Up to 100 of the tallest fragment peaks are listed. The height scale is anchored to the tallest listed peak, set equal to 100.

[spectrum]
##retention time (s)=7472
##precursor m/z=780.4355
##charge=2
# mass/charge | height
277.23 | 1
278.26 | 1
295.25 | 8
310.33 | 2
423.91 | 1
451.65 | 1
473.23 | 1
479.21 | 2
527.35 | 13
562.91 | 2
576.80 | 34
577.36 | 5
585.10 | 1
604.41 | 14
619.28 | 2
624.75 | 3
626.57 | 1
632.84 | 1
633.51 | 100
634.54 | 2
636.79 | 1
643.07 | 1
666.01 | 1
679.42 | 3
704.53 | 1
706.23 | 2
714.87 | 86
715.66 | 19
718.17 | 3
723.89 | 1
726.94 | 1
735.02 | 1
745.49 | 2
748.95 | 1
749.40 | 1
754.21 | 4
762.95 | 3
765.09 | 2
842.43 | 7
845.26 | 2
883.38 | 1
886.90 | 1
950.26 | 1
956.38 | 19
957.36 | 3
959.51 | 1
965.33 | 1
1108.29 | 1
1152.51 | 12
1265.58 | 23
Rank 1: [+304.2071]-SSSIYNPVIYI 0.99
Theoretical neutral mass: 1558.8568 Da
Precursor error: -0.2 ppm
Cleavages seen: 6 of 10
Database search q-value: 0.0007
Organism: Mus musculus
Fragment annotation:
  295.25 y2
  479.21 b2
  604.41 y5
  679.42 b4
  718.17 y6
  842.43 b5
  956.38 b6
  957.36 b6 isotope
  1152.51 b8
  1265.58 b9

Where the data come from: Sampled organism(s): Mus musculus. The digesting enzyme was trypsin. Instrument: Orbitrap Eclipse, CID. Fragment m/z values are accurate only to about 0.5.